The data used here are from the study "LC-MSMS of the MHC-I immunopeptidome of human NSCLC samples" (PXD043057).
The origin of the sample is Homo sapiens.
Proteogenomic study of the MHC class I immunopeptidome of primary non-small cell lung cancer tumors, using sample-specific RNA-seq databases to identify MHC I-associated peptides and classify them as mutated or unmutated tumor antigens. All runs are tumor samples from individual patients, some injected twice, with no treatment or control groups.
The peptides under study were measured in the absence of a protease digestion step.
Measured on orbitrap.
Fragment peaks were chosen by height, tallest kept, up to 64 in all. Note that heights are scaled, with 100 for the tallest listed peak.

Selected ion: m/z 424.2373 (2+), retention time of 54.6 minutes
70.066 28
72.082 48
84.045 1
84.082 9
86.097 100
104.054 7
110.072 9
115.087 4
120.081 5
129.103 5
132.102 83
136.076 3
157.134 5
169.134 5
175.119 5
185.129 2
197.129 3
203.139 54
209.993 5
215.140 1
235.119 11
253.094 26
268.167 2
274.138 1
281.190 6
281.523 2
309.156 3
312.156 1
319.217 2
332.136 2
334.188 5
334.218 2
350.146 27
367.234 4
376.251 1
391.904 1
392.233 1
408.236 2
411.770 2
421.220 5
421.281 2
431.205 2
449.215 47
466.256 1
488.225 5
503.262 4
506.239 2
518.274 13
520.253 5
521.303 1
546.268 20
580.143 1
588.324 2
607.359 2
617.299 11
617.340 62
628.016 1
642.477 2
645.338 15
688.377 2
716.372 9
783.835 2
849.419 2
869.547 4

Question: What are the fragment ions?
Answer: 70.066: imm P; 72.082: imm V; 86.097: imm L/I; 110.072: imm H; 132.102: y1; 169.134: a2; 185.129: y2-H2O; 197.129: b2; 203.139: y2; 235.119: int PH; 253.094: int HD; 268.167: int PVA; 312.156: int DPV; 334.188: b3; 350.146: int PHD; 421.220: a4; 431.205: b4-H2O; 449.215: b4; 518.274: a5; 546.268: b5; 617.340: a6; 645.338: b6; 688.377: a7; 716.372: b7

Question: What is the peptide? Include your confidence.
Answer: VPHDPVAL (near certain)

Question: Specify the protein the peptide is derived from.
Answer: Switch-associated protein 70 (SWAP70, Q9UH65), residues 45 to 52.